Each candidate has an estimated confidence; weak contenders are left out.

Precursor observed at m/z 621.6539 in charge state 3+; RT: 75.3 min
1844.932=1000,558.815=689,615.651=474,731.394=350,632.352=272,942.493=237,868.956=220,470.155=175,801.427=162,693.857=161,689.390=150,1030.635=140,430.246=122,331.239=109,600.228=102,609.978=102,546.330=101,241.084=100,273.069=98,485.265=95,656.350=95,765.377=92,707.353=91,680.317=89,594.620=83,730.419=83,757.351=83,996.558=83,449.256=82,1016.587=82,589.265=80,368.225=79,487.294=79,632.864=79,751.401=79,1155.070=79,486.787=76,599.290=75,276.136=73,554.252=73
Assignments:
y7	731.394
y8++ +K	430.246
y9++ +L	486.787
y11++ +GS	558.815
y12++ +F	632.352
b2-NH3	241.084
b4-NH3	470.155
b13-H2O++	707.353
parent-H2O+++	615.651
Proposed peptide: QEDNLFGSLKADLDLGK
Assignment confidence: 90%
Other candidates: none
Modified residues: none | Elemental formula: C81H131N21O29 | Calculated monoisotopic mass: 1861.9422 Da | Error: -1.2 ppm | Backbone bonds with an ion: 5 of 16 | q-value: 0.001 | Observed mass: 1861.940 Da | Order not fixed by the main ion series: Q1-L5, G7-S8, A11-K17

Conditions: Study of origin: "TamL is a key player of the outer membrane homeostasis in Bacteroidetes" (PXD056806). Sample from Flavobacterium johnsoniae. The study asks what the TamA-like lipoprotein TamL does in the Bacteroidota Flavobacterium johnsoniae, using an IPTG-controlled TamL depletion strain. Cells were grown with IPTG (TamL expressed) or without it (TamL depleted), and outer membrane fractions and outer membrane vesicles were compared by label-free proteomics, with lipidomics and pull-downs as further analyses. Digestion of the proteins employed trypsin. MS/MS acquired on timsTOF Pro.